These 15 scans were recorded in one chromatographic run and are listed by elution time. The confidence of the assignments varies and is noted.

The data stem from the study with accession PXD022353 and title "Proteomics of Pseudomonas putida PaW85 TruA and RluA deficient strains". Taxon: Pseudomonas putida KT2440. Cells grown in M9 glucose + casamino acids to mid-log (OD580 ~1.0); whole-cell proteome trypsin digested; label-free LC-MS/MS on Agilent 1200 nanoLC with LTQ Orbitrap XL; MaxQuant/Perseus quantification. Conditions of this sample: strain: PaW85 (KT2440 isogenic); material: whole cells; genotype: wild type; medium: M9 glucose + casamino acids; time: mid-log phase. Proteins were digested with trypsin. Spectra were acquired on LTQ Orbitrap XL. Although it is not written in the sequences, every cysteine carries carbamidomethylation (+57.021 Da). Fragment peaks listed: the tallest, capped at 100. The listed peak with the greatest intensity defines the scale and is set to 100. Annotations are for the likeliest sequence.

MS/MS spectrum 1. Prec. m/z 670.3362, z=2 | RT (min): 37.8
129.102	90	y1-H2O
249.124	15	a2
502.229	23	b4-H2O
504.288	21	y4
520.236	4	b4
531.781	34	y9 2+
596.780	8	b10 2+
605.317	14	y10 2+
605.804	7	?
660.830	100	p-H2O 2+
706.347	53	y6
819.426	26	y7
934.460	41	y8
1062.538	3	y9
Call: EFKDISDSNRK at M+1, near certain, 99%
PTMs: none | Molecular formula: C56H91N17O21

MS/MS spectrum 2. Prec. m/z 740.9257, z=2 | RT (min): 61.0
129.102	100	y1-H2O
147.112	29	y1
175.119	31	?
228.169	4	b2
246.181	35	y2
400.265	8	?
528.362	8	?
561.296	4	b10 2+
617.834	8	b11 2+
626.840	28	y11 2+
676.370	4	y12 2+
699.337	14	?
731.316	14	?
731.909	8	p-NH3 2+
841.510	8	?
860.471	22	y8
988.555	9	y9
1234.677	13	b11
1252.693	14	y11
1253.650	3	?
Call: KVTYKSEGVEIVK at M+1, near certain, 99%
PTMs: none | Molecular formula: C67H114N16O21

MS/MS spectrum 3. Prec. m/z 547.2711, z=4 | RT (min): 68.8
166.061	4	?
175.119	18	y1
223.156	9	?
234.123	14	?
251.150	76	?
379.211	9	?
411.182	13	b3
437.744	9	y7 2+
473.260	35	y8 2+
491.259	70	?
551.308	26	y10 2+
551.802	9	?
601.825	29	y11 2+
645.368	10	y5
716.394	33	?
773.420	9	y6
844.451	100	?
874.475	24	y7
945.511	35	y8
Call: ICHLNNCATGVATQNDKLR at M+1, very likely, 85% / another sequence or form, long shot, 15%
PTMs: only the fixed ones | Molecular formula: C88H149N31O30S2

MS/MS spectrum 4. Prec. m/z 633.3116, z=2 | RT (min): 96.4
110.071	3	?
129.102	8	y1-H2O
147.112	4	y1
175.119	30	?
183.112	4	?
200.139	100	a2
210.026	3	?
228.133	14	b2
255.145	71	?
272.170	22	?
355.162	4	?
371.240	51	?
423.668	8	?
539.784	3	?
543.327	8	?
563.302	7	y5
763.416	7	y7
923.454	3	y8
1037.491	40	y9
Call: NINCSISESLK at M+1, near certain, 99%
PTMs: only the fixed ones | Molecular formula: C51H89N15O20S

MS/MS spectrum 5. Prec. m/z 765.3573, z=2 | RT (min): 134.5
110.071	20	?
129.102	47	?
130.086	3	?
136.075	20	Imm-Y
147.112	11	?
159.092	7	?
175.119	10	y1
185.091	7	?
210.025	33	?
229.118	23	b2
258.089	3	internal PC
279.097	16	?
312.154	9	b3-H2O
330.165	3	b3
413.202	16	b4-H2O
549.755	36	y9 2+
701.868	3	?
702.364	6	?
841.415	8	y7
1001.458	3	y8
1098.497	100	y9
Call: IDTTPCYAFEGVR at M+1, near certain, 99%
PTMs: only the fixed ones | Molecular formula: C67H101N17O22S

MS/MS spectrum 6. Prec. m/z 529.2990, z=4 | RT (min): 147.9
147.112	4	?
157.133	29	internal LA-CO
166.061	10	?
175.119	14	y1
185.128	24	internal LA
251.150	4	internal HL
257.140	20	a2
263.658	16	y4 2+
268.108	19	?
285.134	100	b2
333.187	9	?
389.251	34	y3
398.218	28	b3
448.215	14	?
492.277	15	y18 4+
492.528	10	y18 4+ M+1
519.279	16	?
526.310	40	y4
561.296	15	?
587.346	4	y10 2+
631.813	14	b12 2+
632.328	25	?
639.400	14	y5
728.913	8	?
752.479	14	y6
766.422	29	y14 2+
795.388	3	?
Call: FHLAIAEASHNAVLLHTIR at M+1, near certain, 99%
PTMs: none | Molecular formula: C96H153N29O25

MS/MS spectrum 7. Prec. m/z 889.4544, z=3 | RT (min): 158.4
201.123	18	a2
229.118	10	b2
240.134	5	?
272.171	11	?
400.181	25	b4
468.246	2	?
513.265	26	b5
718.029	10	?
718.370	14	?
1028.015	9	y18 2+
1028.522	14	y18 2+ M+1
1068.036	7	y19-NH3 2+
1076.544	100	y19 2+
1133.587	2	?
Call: DLGNLPPNLCHPSYLAEQAKELGK at M+2, toss-up, 60% / another sequence or form, toss-up, 40%

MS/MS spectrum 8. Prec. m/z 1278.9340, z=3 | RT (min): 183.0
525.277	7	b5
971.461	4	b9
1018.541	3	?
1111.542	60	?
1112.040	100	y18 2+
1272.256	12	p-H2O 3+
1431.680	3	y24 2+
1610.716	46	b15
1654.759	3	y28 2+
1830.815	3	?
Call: GVRPDMVTDQTSAHDPLNGYLPAGWTWEEYRDR at M+2, toss-up, 60% / another sequence or form, toss-up, 40%

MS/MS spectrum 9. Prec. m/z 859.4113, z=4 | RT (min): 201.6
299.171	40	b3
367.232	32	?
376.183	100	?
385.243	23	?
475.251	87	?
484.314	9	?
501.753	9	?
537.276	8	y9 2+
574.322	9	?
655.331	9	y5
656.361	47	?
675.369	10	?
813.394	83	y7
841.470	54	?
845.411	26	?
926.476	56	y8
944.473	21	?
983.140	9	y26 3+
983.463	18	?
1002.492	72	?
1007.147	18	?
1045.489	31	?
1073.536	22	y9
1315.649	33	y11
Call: NALDAGFDGVELHCANGYLVNQFISAHTNQR at M+3, toss-up, 50% / NALDAGFDGVELHCAN(deam)GYLVNQFISAHTNQR at M+2, long shot, 10% / another sequence or form, toss-up, 40%
The extra dalton could be deamidation or an isotope peak.

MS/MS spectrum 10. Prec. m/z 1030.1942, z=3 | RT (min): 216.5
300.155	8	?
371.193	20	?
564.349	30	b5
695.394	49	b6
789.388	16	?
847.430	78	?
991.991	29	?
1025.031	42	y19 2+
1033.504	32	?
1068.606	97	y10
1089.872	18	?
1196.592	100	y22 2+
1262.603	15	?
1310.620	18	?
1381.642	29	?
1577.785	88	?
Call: TVILHMPMDPATGPYAWHPGIAIEELAR at M+2, toss-up, 60% / another sequence or form, toss-up, 40%

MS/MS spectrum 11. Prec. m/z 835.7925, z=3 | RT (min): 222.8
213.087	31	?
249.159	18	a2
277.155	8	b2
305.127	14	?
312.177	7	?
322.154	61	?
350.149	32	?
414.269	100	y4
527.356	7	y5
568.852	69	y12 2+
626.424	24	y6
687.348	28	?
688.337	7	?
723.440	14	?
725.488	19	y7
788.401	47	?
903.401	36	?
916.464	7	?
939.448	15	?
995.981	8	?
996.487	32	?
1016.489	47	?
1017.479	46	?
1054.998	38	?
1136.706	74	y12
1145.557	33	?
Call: YLFVANYAVNPDPGGSLVVIPVAK at M+2, very likely, 85% / another sequence or form, long shot, 15%
PTMs: none | Molecular formula: C119H183N27O32

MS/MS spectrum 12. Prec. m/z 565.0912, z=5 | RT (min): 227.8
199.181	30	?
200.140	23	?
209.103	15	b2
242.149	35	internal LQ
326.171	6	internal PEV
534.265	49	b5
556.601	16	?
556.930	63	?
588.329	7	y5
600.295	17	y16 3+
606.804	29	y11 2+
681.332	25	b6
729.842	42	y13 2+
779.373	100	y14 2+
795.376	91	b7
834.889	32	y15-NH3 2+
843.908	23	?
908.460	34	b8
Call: AHPEVFNLLLQVMDHGTLTDNNGRK at M+2, very likely, 90%
PTMs: none | Molecular formula: C122H195N37O38S

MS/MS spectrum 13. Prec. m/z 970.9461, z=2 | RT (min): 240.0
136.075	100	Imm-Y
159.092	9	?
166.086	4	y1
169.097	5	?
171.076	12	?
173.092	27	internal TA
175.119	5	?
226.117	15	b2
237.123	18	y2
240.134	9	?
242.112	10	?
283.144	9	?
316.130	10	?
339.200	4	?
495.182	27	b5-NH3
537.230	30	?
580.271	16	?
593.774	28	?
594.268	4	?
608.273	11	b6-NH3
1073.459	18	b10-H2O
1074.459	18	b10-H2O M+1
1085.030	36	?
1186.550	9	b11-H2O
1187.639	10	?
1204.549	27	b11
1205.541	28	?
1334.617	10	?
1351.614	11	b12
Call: QPNDGIESYSLFYSTAF at M+2, very likely, 90%
PTMs: none | Molecular formula: C89H123N19O30

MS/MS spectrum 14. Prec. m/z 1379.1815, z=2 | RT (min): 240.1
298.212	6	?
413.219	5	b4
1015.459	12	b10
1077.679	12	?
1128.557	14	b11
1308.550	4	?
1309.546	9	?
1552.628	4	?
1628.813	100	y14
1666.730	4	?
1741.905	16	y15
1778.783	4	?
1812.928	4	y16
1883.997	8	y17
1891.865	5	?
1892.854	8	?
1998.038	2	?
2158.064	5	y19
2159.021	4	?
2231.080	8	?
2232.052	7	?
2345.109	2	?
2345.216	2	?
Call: APMISVNCAAIPETLIESELFGHEK at M+1, very likely, 90%
PTMs: only the fixed ones | Molecular formula: C121H194N30O39S2

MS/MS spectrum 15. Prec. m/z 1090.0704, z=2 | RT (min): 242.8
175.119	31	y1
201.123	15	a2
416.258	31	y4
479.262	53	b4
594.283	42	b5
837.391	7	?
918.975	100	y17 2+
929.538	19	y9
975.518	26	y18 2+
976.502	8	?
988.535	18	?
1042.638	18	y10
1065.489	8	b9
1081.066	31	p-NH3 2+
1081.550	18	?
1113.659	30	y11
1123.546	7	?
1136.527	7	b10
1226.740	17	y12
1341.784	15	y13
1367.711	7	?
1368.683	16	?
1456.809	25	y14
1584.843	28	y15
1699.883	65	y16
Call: DILHDQDDLALTEAVIGLAR at M+1, near certain, 99%
PTMs: none | Molecular formula: C94H156N26O33